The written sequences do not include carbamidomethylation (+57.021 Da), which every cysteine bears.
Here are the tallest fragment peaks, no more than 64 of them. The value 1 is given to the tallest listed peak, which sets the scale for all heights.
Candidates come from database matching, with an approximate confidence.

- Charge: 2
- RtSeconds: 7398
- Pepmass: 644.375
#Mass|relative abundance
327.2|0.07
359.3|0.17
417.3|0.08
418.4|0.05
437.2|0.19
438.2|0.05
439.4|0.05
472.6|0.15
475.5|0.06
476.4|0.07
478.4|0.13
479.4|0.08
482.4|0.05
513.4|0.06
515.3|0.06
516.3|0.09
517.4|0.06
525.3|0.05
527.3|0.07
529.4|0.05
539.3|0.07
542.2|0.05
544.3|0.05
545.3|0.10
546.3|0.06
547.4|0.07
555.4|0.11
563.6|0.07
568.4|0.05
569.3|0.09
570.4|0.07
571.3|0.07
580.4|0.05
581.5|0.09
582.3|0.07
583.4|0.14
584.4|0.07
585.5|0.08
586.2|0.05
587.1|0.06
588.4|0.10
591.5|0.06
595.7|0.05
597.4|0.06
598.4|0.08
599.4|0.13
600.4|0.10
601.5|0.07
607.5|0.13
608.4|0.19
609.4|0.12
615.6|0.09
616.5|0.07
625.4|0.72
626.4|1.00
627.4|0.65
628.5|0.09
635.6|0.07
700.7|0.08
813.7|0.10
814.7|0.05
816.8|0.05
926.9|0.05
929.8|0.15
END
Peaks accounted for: y3 +PSR = 359.3; y4 +L = 472.6; y6 +DI = 700.7; y7 +L = 813.7; y8 +L = 926.9; b4 = 475.5; b5 +L = 588.4; b8 +DIL = 929.8; y7+i = 814.7
Best candidate: TM(ox)LLLDILPSR, 90%
Chemical formula: C57H102N14O17S | From protein: Death domain-containing protein CRADD (CRADD, P78560) | Precursor neutral mass: 1286.735 Da | Order not fixed by the main ion series: T1-L3, D6-I7, P9-R11

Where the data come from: Sample: Homo sapiens. Conditions of this sample: material: carotid atherosclerotic plaque tissue; clinical group: carotid atherosclerosis; method: SDS-PAGE in-gel tryptic digest, label-free LC-MS/MS; fraction: gel band 20. The digesting enzyme was trypsin. Spectra were acquired by CID fragmentation. MS2 resolution: low (0.5 m/z tolerance).